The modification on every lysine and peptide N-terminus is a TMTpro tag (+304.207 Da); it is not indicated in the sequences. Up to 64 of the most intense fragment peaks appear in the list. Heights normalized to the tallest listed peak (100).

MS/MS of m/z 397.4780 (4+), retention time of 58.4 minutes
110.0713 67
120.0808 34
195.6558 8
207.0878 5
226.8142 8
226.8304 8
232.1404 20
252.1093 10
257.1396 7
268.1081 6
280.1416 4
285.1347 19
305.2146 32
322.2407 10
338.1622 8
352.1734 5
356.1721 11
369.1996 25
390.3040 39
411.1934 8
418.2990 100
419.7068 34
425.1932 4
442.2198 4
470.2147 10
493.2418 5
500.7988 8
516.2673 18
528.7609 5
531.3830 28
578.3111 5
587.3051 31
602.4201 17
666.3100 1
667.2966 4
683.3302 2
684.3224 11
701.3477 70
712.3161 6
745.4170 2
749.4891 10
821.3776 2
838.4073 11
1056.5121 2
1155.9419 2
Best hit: IIAFHNAFHGR [0.99]
PTMs: only the fixed ones
Formula: C68[13C]7H112N20[15N]2O16
Calculated mass: 1585.8802 Da
Precursor error: +1.7 ppm
Cleavages seen: 9 of 10
Measured neutral mass: 1585.883 Da
Interpreted peaks:
ion	m/z
imm(H)	110.0713
imm(F)	120.0808
y2	232.1404
internal HN	252.1093
internal FH-CO	257.1396
y7³⁺	280.1416
internal FH	285.1347
intact tag	305.2146
y3-NH3	352.1734
internal AFH	356.1721
y3	369.1996
a1	390.3040
y7-NH3²⁺	411.1934
b1	418.2990
y7²⁺	419.7068
internal AFHN	470.2147
y8²⁺	493.2418
b6²⁺	500.7988
y4	516.2673
y9²⁺	528.7609
b2	531.3830
y5	587.3051
b3	602.4201
y6-NH3	684.3224
y6	701.3477
b4	749.4891
y7-NH3	821.3776
y7	838.4073
y9	1056.5121

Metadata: The proteins had been digested by trypsin. Analysis was carried out on Orbitrap Fusion Lumos.